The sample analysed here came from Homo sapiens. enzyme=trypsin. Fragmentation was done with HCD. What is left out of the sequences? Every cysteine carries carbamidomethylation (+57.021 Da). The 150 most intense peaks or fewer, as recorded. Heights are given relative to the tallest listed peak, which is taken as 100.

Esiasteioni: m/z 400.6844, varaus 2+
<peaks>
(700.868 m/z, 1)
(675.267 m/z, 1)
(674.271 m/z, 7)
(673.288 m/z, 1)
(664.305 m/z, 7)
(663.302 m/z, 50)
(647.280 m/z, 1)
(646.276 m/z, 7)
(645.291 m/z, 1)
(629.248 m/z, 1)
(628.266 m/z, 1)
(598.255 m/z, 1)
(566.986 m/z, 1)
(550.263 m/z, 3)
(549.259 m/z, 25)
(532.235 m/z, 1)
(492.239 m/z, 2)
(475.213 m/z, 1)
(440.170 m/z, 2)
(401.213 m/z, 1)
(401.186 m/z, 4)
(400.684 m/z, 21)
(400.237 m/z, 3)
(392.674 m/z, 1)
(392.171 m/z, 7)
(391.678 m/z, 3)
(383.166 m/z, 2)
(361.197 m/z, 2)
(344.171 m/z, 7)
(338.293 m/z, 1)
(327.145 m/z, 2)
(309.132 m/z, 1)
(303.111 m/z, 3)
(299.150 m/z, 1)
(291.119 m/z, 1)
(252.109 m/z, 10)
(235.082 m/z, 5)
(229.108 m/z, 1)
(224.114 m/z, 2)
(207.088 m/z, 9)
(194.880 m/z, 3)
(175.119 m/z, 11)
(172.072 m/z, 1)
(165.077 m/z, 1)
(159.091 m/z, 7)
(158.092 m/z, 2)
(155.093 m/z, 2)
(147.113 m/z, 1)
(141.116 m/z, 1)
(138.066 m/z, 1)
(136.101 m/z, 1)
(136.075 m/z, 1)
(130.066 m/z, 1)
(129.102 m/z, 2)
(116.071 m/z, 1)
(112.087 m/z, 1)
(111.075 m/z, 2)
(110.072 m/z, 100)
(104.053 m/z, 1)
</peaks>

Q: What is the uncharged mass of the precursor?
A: 799.354 Da, which is the difference m/z − 1.00728 multiplied by 2.

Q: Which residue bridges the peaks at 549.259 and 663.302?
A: Here the gap is 114.043, a match for asparagine (N) with its residue mass of 114.043.

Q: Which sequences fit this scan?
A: HNGMWR (confidence 99%)

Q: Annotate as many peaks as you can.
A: 104.053 -> M immonium; 110.072 -> H immonium; 111.075 -> H immonium isotope; 112.087 -> R-NH3 immonium; 158.092 -> y1-NH3; 159.091 -> W immonium; 172.072 -> internal-NG; 175.119 -> y1; 224.114 -> a2; 235.082 -> b2-NH3; 252.109 -> b2; 291.119 -> b3-H2O; 303.111 -> internal-NGM; 309.132 -> b3; 344.171 -> y2-NH3; 361.197 -> y2; 391.678 -> precursor-H2O++; 392.171 -> precursor-NH3++; 392.674 -> precursor-NH3++ isotope; 400.684 -> precursor++; 401.186 -> precursor++ isotope; 440.170 -> b4; 475.213 -> y3-NH3; 492.239 -> y3; 532.235 -> y4-NH3; 549.259 -> y4; 550.263 -> y4 isotope; 646.276 -> y5-NH3; 647.280 -> y5-NH3 isotope; 663.302 -> y5; 664.305 -> y5 isotope

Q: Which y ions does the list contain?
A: y1, y2, y3, y4 and y5.

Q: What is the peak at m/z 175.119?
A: The ion y1 gives the peak at m/z 175.119; it corresponds to the last residue (R), charge 1+.

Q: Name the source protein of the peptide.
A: Plasma kallikrein (KLKB1, P03952), residues 586 to 591.